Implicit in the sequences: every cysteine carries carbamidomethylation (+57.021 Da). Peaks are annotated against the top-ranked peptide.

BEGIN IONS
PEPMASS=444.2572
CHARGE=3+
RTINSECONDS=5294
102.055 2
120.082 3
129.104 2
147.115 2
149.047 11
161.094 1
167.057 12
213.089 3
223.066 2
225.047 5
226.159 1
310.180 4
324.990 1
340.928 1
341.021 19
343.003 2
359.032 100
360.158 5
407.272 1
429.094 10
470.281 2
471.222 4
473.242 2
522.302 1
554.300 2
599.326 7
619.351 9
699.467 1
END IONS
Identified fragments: 147.115 is y1; 407.272 is y3; 522.302 is y4; 619.351 is y5; 310.180 is y5²⁺; 226.159 is b2; 470.281 is b4; 599.326 is b5; 129.104 is y1-H2O; 102.055 is immonium E; 120.082 is immonium F
Peptide candidates:
1. KPPFELPDFIK, probability 0.90
Formula: C66H99N13O16; Calculated monoisotopic mass: 1329.7333 Da; Precursor error: +12.4 ppm; Share of listed intensity explained: 16%; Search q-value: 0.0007; Taxon: Homo sapiens; Observed mass: 1329.750 Da

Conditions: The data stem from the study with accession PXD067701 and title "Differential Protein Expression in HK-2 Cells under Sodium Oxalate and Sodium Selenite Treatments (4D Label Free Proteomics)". This sample is of Homo sapiens origin. Sample conditions: strain: HK-2; material: cells; treatment: sodium oxalate. Digestion protease: trypsin. Mass spectrometer Q Exactive, fragmentation HCD.